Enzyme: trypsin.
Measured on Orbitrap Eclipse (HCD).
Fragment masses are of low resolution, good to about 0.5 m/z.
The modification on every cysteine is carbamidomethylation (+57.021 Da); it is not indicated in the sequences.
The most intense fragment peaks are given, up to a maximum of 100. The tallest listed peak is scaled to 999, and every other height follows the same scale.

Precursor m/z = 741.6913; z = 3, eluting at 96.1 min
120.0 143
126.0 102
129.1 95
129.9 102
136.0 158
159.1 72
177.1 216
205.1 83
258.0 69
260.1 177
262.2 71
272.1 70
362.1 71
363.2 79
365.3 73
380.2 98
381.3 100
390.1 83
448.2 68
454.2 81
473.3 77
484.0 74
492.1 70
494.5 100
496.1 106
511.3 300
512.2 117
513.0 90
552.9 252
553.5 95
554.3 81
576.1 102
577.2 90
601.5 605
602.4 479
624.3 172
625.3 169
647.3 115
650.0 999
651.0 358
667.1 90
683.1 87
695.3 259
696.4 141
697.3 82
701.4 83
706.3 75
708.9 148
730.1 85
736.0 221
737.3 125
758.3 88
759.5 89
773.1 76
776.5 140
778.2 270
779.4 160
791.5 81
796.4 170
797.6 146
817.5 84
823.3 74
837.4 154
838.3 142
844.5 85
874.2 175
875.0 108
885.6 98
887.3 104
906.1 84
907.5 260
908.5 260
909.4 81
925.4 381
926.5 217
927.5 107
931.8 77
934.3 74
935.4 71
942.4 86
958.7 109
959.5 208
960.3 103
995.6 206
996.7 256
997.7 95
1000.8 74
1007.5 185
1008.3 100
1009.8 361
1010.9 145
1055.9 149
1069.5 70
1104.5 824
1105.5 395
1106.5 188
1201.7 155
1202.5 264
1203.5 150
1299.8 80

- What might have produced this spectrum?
  ELHMLATEPPPGITCWQDK
Confidence in the match: 0.99

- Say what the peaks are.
  y1-H2O+ (129.1), imm. W (159.1), y2+ (262.2), b3-H2O+ (362.1), b3-NH3+ (363.2), b3+ (380.2), y3+ (390.1), b4+ (511.3), b4+ 13C (512.2), y9++ (552.9), y10++ (601.5), b5+ (624.3), y11++ (650.0), b6+ (695.3), b6+ 13C (696.4), b7+ (796.4), y6+ (837.4), b8+ (925.4), b8+ 13C (926.5), y8+ (1007.5), y8+ 13C (1008.3), y9+ (1104.5), y9+ 13C (1105.5), y10+ (1201.7)

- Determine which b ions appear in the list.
  b3, b4, b5, b6, b7 and b8.

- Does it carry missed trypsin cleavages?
  None present.

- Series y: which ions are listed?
  y2, y3, y6, y8, y9, y10 and y11.